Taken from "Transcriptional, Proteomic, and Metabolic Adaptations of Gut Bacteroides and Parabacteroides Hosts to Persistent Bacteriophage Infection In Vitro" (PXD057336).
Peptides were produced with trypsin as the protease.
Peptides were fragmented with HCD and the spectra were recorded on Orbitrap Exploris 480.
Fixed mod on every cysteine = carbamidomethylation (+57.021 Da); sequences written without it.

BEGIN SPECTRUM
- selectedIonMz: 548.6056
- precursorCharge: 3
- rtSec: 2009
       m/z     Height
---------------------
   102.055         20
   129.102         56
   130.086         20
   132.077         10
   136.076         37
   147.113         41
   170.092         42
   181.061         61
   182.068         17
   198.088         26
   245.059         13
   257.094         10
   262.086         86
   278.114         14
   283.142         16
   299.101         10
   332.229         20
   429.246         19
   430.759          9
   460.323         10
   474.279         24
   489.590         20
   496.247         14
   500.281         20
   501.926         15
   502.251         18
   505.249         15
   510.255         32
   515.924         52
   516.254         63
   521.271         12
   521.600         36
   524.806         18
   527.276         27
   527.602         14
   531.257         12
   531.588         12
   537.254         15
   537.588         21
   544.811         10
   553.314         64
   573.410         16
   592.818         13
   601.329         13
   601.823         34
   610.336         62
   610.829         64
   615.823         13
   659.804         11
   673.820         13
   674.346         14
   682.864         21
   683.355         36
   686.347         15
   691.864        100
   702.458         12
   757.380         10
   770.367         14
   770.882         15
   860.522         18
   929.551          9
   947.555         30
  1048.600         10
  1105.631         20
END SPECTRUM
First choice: NM(ox)YNGTSGTELKGKK
Posterior probability: 0.99
Mods: oxidation on M2
Calculated mass: 1642.7985 Da
Mass error: -2.1 ppm
Matched intensity: 54%
Backbone bonds with an ion: 11 of 14
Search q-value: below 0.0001
Precursor neutral mass: 1642.795 Da
Residues the ladder does not order: N1-M2, G8-T9, G13-K14
Annotation:
* 102.06 = immonium E
* 129.10 = y1-18
* 130.09 = y1-17
* 136.08 = immonium Y
* 147.11 = y1
* 198.09 = b2-64
* 245.06 = b2-17
* 262.09 = b2
* 278.11 = YN internal
* 332.23 = y3
* 430.76 = y8^2
* 460.32 = y4
* 474.28 = y9^2
* 524.81 = y10^2
* 527.28 = p-64^3
* 553.31 = y11^2
* 573.41 = y5
* 601.33 = y12-18^2
* 601.82 = y12-17^2
* 610.34 = y12^2
* 682.86 = y13-18^2
* 683.36 = y13-17^2
* 691.86 = y13^2
* 702.46 = y6
* 860.52 = y8
* 929.55 = y9-18
* 947.56 = y9
* 1048.60 = y10
* 1105.63 = y11
Probably mixed in: AEKVDM(ox)EAAGEAPANK, charge 3, m/z 549.60; its peaks: y4 429.25, y5 500.28, y7 686.35, y8 757.38